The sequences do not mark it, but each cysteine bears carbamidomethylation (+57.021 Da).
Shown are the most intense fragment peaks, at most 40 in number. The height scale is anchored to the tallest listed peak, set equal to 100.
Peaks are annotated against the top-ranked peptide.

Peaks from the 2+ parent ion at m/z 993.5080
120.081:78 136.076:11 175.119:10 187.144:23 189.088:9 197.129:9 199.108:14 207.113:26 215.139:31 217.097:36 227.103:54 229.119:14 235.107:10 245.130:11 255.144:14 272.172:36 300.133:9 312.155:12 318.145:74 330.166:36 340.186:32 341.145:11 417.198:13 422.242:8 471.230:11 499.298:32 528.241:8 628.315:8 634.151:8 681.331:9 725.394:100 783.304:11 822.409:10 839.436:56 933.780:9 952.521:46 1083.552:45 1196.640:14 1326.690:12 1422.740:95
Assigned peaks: y1 = 175.12, y2 = 272.17, y4 = 499.30, y6 = 725.39, y7 = 839.44, y8 = 952.52, y9 = 1083.55, y10 = 1196.64, y12 = 1422.74, b2 = 235.11, y2-NH3 = 255.14, y7-NH3 = 822.41, b2-H2O = 217.10, b3-H2O = 318.15, a2 = 207.11, internal-TL-CO = 187.14, internal-ST = 189.09, internal-TL-H2O = 197.13, internal-PE-CO = 199.11, internal-TL = 215.14, internal-PE = 227.10, internal-LD = 229.12, internal-LM = 245.13, internal-TLD-H2O = 312.16, internal-TLD = 330.17, internal-PEL = 340.19, internal-NPE = 341.15, internal-STLD = 417.20, internal-PELM = 471.23, immonium F = 120.08
Sequences that fit:
1. FSTLDPELMLNPENLPR, probability 99%
Molecular formula: C88H140N22O28S
Share of listed intensity explained: 91%
Bonds covered: 10 of 16
Observed mass: 1985.001 Da

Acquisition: The sample analysed here came from Homo sapiens. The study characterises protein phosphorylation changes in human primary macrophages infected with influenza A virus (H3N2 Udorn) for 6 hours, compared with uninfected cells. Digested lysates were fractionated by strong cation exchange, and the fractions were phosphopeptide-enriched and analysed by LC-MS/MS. Recorded for this sample: material: primary macrophages; treatment: influenza A virus infection (H3N2 Udorn); time: 6 h; extract: phosphopeptide enrichment (iron affinity); method: Q Exactive positive DDA top10 HCD, 110 min gradient. Fragmentation method: HCD.